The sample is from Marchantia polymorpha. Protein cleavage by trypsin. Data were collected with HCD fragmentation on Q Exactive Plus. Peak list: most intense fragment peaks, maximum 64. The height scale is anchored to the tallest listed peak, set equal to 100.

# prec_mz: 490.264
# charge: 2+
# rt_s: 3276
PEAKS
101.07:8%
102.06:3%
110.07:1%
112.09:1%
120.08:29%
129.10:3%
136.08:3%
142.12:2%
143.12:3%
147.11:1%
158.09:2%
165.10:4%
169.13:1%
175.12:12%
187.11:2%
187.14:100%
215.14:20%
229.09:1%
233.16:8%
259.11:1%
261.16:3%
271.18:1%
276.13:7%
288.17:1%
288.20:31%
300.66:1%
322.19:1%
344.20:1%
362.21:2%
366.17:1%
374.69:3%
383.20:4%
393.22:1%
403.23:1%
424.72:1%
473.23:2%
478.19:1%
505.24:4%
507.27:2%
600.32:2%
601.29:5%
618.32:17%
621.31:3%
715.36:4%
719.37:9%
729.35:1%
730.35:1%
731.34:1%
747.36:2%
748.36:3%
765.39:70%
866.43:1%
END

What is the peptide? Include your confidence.
TIFQSDLR
Confidence in the match: confident, 99%
Competing matches: none

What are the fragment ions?
- a2, 187.14
- y6, 765.39
- y2, 288.20
- imm(F), 120.08
- b2, 215.14
- y5, 618.32
- y1, 175.12
- internal IF-CO, 233.16
- imm(Q), 101.07
- internal FQ, 276.13
- y5-NH3, 601.29
- y6++, 383.20
- y6-NH3, 748.36
- y6-NH3++, 374.69
- internal IF, 261.16
- y1-NH3, 158.09
- b4-NH3, 473.23
- b3, 362.21
- y3, 403.23
- y5-H2O++, 300.66
- b3-H2O, 344.20
- imm(R-NH3), 112.09
- internal FQSD, 478.19
- y2-NH3, 271.18